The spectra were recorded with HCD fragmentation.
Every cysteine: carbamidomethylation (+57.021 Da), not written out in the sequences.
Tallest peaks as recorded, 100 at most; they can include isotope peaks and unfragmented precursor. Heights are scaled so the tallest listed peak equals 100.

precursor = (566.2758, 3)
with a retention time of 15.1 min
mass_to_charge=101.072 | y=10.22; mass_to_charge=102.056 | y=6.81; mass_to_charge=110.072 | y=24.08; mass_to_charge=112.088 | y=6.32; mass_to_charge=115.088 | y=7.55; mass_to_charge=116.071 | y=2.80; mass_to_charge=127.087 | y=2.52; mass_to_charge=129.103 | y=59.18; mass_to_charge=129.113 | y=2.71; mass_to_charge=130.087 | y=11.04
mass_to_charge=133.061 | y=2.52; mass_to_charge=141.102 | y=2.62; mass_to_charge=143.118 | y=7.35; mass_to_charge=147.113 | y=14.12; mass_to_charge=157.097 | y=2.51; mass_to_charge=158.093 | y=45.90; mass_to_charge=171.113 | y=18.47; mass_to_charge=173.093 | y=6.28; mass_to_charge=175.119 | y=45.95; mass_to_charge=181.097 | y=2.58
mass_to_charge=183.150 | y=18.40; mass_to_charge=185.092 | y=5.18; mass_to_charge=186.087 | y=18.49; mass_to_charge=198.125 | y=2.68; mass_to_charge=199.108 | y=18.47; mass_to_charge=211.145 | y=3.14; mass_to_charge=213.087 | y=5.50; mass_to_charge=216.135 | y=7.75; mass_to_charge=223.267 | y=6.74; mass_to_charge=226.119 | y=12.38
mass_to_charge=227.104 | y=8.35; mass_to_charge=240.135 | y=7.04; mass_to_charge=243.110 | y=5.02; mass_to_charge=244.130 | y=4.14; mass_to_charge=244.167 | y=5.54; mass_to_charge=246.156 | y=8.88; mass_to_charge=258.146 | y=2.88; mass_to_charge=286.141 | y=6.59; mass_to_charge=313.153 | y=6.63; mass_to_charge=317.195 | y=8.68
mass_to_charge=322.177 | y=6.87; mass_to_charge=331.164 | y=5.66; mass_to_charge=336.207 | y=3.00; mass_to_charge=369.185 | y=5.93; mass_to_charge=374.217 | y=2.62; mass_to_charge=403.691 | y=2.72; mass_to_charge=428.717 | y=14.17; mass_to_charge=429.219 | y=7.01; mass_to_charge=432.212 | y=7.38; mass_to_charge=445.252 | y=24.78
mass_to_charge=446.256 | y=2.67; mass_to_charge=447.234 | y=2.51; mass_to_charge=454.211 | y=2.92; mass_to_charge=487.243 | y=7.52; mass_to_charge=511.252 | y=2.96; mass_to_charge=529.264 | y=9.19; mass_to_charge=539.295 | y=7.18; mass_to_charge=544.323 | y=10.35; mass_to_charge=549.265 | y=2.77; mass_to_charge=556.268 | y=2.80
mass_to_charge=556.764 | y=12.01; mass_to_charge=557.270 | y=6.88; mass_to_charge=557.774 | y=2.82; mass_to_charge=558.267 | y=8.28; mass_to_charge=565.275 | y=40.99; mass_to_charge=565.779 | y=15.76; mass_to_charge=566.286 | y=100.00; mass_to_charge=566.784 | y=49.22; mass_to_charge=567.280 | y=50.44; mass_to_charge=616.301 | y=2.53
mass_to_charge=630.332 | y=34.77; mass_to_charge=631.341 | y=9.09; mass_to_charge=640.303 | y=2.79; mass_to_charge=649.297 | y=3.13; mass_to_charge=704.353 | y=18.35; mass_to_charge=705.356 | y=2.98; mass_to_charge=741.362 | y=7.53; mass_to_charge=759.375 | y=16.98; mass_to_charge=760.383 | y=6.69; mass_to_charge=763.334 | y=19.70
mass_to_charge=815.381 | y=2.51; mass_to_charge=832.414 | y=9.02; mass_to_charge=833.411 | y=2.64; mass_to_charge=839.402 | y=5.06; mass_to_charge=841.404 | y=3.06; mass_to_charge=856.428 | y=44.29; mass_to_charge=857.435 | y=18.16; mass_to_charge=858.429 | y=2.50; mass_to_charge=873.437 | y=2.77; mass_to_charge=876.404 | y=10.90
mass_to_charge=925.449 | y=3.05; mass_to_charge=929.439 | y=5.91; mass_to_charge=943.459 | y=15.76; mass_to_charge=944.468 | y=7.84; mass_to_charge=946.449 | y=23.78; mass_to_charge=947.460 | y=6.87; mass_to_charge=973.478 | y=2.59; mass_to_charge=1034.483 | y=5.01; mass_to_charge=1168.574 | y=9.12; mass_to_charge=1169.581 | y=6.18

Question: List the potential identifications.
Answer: PTSKDPQSPEGQAQAR
Assignment confidence: 90%
Other possibilities: none

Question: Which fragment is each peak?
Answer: 175.119 [y1], 158.093 [y1-NH3], 856.428 [y8], 630.332 [y6], 445.252 [y4], 171.113 [a2], 199.108 [b2], 857.435 [y8 13C], 759.375 [y7], 943.459 [y9], 428.717 [y8^2], 101.072 [Imm-Q], 529.264 [b5], 1168.574 [y11], 631.341 [y6 13C], 246.156 [y2], 944.468 [y9 13C], 741.362 [y7-H2O], 432.212 [int(TSKD)], 429.219 [y8^2 13C], 102.056 [Imm-E], 760.383 [y7 13C], 313.153 [int(PQS)], 286.141 [b3], 112.088 [Imm-R-NH3], 1169.581 [y11 13C], 331.164 [int(SKD)], 839.402 [y8-NH3], 841.404 [b8], 925.449 [y9-H2O], 511.252 [b5-H2O], 258.146 [a3], 129.113 [Imm-R], 446.256 [y4 13C], 374.217 [y3], 181.097 [b2-H2O]

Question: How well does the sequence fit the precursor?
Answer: The computed m/z is 566.2798; the error is therefore -7.1 ppm.

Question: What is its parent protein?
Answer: Paralemmin-3 (PALM3, A6NDB9), residues 65 to 80.

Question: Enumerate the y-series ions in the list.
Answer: y1, y2, y3, y4, y6, y7, y8, y9 and y11.